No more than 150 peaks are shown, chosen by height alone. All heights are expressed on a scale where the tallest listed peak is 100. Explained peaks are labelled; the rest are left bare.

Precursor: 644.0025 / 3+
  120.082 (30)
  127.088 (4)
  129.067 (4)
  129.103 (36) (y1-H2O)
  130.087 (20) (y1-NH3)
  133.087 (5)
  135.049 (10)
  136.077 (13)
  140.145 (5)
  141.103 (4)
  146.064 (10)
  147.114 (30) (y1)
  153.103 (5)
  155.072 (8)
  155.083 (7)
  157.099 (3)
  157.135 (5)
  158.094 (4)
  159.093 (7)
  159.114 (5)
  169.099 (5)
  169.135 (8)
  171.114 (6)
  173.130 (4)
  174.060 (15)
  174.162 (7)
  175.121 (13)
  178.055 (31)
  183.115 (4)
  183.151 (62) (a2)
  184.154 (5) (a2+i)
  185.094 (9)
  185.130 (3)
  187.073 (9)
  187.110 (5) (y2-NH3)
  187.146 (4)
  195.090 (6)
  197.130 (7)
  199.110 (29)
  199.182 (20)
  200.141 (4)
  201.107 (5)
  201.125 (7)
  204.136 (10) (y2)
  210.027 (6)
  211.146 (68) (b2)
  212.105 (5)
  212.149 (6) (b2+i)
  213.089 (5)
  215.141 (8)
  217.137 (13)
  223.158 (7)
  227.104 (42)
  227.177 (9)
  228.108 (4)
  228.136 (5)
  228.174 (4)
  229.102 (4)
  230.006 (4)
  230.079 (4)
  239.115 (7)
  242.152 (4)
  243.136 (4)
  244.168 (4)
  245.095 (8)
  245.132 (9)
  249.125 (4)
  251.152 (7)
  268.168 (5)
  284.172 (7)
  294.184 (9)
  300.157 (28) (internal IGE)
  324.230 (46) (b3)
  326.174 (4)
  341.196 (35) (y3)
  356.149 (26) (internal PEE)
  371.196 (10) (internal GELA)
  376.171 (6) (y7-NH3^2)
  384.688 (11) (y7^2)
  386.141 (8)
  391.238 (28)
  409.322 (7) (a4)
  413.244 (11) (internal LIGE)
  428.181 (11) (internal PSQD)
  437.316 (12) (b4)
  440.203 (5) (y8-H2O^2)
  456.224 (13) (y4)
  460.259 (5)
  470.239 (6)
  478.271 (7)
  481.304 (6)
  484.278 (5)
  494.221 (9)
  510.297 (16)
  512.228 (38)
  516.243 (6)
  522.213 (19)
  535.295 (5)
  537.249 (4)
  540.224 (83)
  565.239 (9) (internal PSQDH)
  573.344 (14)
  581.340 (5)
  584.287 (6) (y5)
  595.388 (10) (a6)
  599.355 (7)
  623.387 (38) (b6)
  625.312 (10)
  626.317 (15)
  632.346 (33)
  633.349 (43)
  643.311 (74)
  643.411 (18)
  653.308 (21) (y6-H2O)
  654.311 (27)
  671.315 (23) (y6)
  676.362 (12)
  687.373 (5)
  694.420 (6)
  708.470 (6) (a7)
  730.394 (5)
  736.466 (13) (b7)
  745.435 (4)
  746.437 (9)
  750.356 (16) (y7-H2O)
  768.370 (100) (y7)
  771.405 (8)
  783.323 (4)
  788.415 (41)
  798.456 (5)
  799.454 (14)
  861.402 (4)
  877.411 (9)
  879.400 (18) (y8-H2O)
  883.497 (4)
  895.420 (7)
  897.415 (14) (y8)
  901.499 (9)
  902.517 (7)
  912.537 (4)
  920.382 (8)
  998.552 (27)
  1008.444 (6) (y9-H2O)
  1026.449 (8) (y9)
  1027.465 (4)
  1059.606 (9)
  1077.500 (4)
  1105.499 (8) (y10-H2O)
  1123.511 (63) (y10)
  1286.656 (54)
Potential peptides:
1. PLLIGELAPEEPSQDHGK (0.99)
PTMs: none
Calculated monoisotopic mass: 1928.9844 Da
Precursor error: +0.7 ppm
Share of listed intensity explained: 39%
Cleavages seen: 15 of 17
Protein: Acyl-CoA 6-desaturase (FADS2, O95864)
Protein positions: 88-105

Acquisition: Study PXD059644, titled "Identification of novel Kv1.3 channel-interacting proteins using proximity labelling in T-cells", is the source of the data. Organism: Homo sapiens. Recorded for this sample: strain: Jurkat clone E6-1; material: cells; medium: RPMI-1640 with 10% FBS. Digest: trypsin. Instrument used: Q Exactive. Fragment m/z values are singly charged equivalents where a charge could be assigned, and as recorded otherwise.